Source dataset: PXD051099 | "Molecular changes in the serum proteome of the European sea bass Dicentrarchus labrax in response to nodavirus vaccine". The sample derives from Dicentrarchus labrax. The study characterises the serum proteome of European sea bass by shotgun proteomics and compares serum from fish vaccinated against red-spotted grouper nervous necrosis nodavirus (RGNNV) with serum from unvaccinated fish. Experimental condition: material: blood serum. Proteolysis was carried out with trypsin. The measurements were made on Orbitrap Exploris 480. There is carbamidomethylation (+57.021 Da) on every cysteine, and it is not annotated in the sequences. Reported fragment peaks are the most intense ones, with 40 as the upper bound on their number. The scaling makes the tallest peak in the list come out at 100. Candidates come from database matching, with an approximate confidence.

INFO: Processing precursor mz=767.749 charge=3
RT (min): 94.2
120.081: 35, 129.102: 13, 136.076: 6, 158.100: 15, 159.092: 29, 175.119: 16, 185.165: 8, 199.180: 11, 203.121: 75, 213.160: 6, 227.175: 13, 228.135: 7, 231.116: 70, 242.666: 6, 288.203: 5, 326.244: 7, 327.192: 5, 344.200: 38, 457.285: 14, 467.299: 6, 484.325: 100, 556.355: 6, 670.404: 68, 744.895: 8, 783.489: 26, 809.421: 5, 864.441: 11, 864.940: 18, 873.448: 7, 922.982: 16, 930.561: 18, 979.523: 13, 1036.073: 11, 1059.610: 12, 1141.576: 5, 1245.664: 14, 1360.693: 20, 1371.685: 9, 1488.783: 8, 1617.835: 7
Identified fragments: 484.325 -> y4, 203.121 -> a2, 231.116 -> b2, 670.404 -> y5, 344.200 -> b3, 120.081 -> imm(F), 159.092 -> imm(W), 783.489 -> y6, 1360.693 -> y11, 864.940 -> y14-NH3^2, 930.561 -> y7, 922.982 -> y15^2, 175.119 -> y1, 1245.664 -> y10, 457.285 -> b4, 227.175 -> IL internal, 979.523 -> y16^2, 1036.073 -> y17^2, 199.180 -> IL-CO internal, 864.441 -> y14-H2O^2, 1371.685 -> b12, 1488.783 -> y12, 744.895 -> y12^2, 185.165 -> VI-CO internal, 873.448 -> y14^2, 1617.835 -> y13, 326.244 -> VIL internal, 228.135 -> VQ internal, 467.299 -> y4-NH3, 556.355 -> b5, 242.666 -> y4^2, 213.160 -> VI internal, 809.421 -> y13^2, 327.192 -> y5-NH3^2, 288.203 -> y2
Best candidate: MVILVQEKDGEEFLWPVLR [very high, 99%]
Molecular formula: C107H169N25O29S
Intensity explained: 93%
Protein match: Inter-alpha-trypsin inhibitor heavy chain 3b, tandem duplicate 1 (LOC127372346, A0A8P4KPX1)
Residues: 823-841
Protein's organism: Dicentrarchus labrax